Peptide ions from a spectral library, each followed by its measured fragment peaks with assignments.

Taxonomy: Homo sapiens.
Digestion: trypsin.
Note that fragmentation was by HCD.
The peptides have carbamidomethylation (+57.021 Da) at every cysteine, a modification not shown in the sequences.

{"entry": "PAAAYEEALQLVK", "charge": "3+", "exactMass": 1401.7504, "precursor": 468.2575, "data": [[101.072, 165, "immonium Q"], [102.056, 999, "immonium E"], [110.072, 641], [120.081, 699], [129.103, 354, "y(1)-H2O"], [130.050, 169], [130.065, 244], [130.087, 311, "y(1)-NH3"], [133.086, 153], [136.076, 756, "immonium Y"], [143.118, 324], [147.113, 552, "y(1)"], [152.071, 152], [157.134, 125], [169.097, 280, "b(2)"], [169.134, 281], [171.113, 136], [175.119, 380], [185.165, 148], [186.124, 124], [214.119, 229, "internal AAA"], [235.108, 137], [240.135, 679, "b(3)"], [241.082, 149], [242.150, 375], [246.182, 302, "y(2)"], [283.177, 199, "a(4)"], [292.151, 187], [299.140, 164], [311.172, 932, "b(4)"], [313.188, 247, "internal ALQ"], [355.234, 148, "internal LQL"], [358.224, 241], [359.204, 264], [359.266, 310, "y(3)"], [414.212, 168], [417.247, 135], [426.272, 205, "internal ALQL"], [446.238, 951, "a(5)"], [470.296, 238, "y(4)-NH3"], [474.235, 471, "b(5)"], [487.324, 337, "y(4)"], [518.309, 343], [521.309, 158], [564.315, 236], [578.273, 376], [583.296, 352], [592.347, 388], [600.409, 531, "y(5)"], [603.278, 321, "b(6)"], [610.273, 223], [636.812, 127], [671.446, 539, "y(6)"], [679.341, 385], [721.389, 371], [732.320, 259, "b(7)"], [732.438, 160], [740.322, 253], [746.405, 125], [794.396, 129], [800.488, 281, "y(7)"], [822.394, 248], [827.417, 352], [839.391, 146]]}
Probability correct: 99%

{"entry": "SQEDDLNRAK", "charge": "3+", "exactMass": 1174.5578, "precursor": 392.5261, "data": [[102.055, 209, "immonium E"], [105.066, 592], [110.071, 69], [129.102, 130, "y(1)-H2O"], [130.086, 162, "y(1)-NH3"], [147.113, 172, "y(1)"], [173.092, 93], [181.060, 213], [188.104, 69, "a(2)"], [195.077, 54], [199.071, 132, "b(2)-NH3"], [201.124, 55, "y(2)-NH3"], [203.066, 57], [213.086, 138], [216.098, 335, "b(2)"], [217.083, 70, "internal ED-CO"], [218.151, 69, "y(2)"], [227.068, 102, "internal ED-H2O"], [230.113, 50], [241.082, 114], [245.079, 48, "internal ED"], [259.950, 51], [301.193, 254, "y(5)²⁺"], [305.430, 33], [319.862, 54], [320.793, 33], [330.870, 204], [354.842, 57], [356.110, 98], [357.515, 59], [358.704, 215, "y(6)²⁺"], [360.104, 115, "internal EDD"], [363.872, 58], [371.172, 202], [374.253, 102, "y(3)"], [380.853, 66], [381.880, 183], [386.850, 113, "prec-NH3³⁺"], [416.219, 341, "y(7)²⁺"], [425.132, 33], [458.473, 35], [463.222, 142], [470.285, 51, "y(4)-H2O"], [471.140, 85], [471.269, 166, "y(4)-NH3"], [471.735, 523, "y(8)-H2O²⁺"], [472.231, 187, "y(8)-NH3²⁺"], [480.741, 502, "y(8)²⁺"], [485.739, 34], [488.295, 454, "y(4)"], [499.262, 71, "internal DLNR"], [527.257, 102], [531.757, 87], [535.767, 104, "y(9)-H2O²⁺"], [536.257, 999, "y(9)-NH3²⁺"], [543.772, 48], [544.775, 75, "y(9)²⁺"], [601.377, 181, "y(5)"], [602.388, 48], [614.296, 49], [716.407, 206, "y(6)"], [831.442, 193, "y(7)"], [1014.521, 47], [1085.554, 34]]}
Probability correct: 99%

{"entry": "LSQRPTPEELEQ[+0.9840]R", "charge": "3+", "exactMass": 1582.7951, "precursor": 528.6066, "data": [[110.072, 43], [129.102, 34], [136.076, 77], [157.097, 83], [159.077, 135], [173.129, 220, "a(2)"], [175.119, 176, "y(1)"], [199.108, 47, "internal PT"], [201.124, 118, "b(2)"], [215.139, 30], [227.103, 91, "internal PE"], [235.144, 99], [273.031, 29], [273.648, 33, "y(4)²⁺"], [274.014, 37], [284.010, 166], [304.162, 268, "y(2)"], [372.198, 33, "internal SQR"], [387.684, 29], [433.205, 156, "y(3)"], [435.745, 31], [442.212, 85, "y(7)-H2O²⁺"], [451.215, 184, "y(7)²⁺"], [479.968, 31], [484.272, 73], [485.282, 89, "b(4)"], [492.840, 103], [496.996, 173], [504.248, 44], [546.289, 248, "y(4)"], [570.302, 39], [580.290, 28], [611.355, 44], [625.729, 82], [628.824, 41], [634.737, 33], [637.305, 47], [639.361, 41], [655.391, 33, "a(6)"], [665.372, 42, "b(6)-H2O"], [675.330, 298, "y(5)"], [683.374, 232, "b(6)"], [683.839, 120, "y(11)-NH3²⁺"], [692.345, 354, "y(11)²⁺"], [700.254, 91], [713.850, 101], [726.861, 112, "y(12)-H2O²⁺"], [727.355, 118, "y(12)-NH3²⁺"], [735.864, 999, "y(12)²⁺"], [740.854, 44], [741.360, 45], [795.368, 87], [796.394, 39], [804.378, 148, "y(6)"], [811.468, 41], [855.424, 31], [869.482, 72], [870.490, 227], [901.432, 199, "y(7)"], [909.473, 42, "b(8)"], [925.448, 30], [1038.535, 36, "b(9)"], [1081.513, 35, "y(9)-H2O"], [1099.523, 74, "y(9)"]]}
Probability correct: 99%

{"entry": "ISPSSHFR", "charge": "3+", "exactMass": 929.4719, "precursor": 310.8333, "data": [[110.072, 34, "immonium H"], [116.071, 11], [120.082, 12, "immonium F"], [125.108, 16], [128.108, 15], [139.087, 20], [155.119, 12], [157.098, 284, "internal SP-CO"], [167.083, 50, "internal SP-H2O"], [173.130, 237, "a(2)"], [175.072, 11, "internal SS"], [175.120, 116, "y(1)"], [185.093, 159, "internal SP"], [191.099, 10], [201.125, 119, "b(2)"], [213.994, 15], [223.978, 10], [225.100, 29, "internal SH"], [230.013, 27], [230.128, 89, "y(3)²⁺"], [239.096, 15], [244.128, 92, "y(6)³⁺"], [250.126, 10], [250.989, 93], [254.115, 59, "internal SPS-H2O"], [264.640, 41, "y(4)-H2O²⁺"], [264.982, 25], [272.126, 21, "internal SPS"], [273.645, 61, "y(4)²⁺"], [276.111, 12], [285.135, 14, "internal HF"], [293.961, 12], [294.122, 19], [299.150, 11], [299.648, 13], [305.163, 21, "y(2)-NH3"], [308.156, 62, "y(5)-H2O²⁺"], [313.146, 13], [317.161, 140, "y(5)²⁺"], [322.154, 18], [322.189, 142, "y(2)"], [347.677, 27], [356.683, 41, "y(6)-H2O²⁺"], [365.688, 513, "y(6)²⁺"], [372.168, 12, "internal SHF"], [381.192, 11], [400.198, 47, "y(7)-H2O²⁺"], [409.204, 112, "y(7)²⁺"], [414.197, 11], [442.225, 22, "y(3)-NH3"], [459.251, 150, "y(3)"], [528.270, 25, "y(4)-H2O"], [529.259, 32, "y(4)-NH3"], [546.282, 420, "y(4)"], [556.266, 21], [597.291, 18], [615.304, 79, "y(5)-H2O"], [616.293, 68, "y(5)-NH3"], [625.285, 17], [633.315, 999, "y(5)"], [643.297, 54], [730.368, 43, "y(6)"]]}
Probability correct: 99%

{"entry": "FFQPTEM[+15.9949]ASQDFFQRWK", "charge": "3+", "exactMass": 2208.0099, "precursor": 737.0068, "data": [[101.071, 391, "immonium Q"], [120.081, 999, "immonium F"], [123.357, 51], [130.087, 49, "y(1)-NH3"], [147.113, 104, "y(1)"], [161.126, 44], [165.103, 100], [199.108, 92, "internal PT"], [246.182, 45], [267.149, 687, "a(2)"], [276.135, 110, "internal FQ"], [295.144, 340, "b(2)"], [310.140, 84, "internal PTE-H2O"], [328.153, 91, "internal PTE"], [395.207, 51, "a(3)"], [423.206, 129, "b(3)"], [475.190, 72, "internal PTEM[+15.9949]"], [587.347, 43], [596.279, 72, "y(14)³⁺"], [596.617, 94, "y(14)³⁺+i"], [611.966, 43], [617.355, 78, "y(4)"], [621.307, 73, "b(5)"], [632.969, 121], [633.294, 172], [718.391, 45], [720.376, 44], [730.350, 82, "y(11)²⁺"], [764.423, 107, "y(5)"], [795.373, 86], [803.283, 45], [806.872, 42], [813.398, 127, "y(13)-CH4SO²⁺"], [814.337, 43], [817.872, 72], [836.390, 55, "y(13)-H2O²⁺"], [845.401, 116, "y(13)²⁺"], [852.948, 46], [861.912, 395], [884.923, 106, "y(14)-H2O²⁺"], [885.409, 86, "y(14)-NH3²⁺"], [893.194, 45], [893.916, 990, "y(14)²⁺"], [911.495, 122, "y(6)"], [916.952, 47], [917.444, 153], [917.933, 85], [925.955, 69, "y(15)-CH4SO²⁺"], [940.458, 79], [948.949, 120, "y(15)-H2O²⁺"], [949.433, 337, "y(15)-NH3²⁺"], [954.951, 49], [957.960, 116, "y(15)²⁺"], [961.524, 46], [981.504, 63], [983.259, 45], [1011.490, 64], [1026.522, 116, "y(7)"], [1047.369, 54], [1154.584, 81, "y(8)"], [1198.283, 46], [1241.612, 212, "y(9)"], [1312.646, 82, "y(10)"], [1580.399, 47]]}
Probability correct: 99%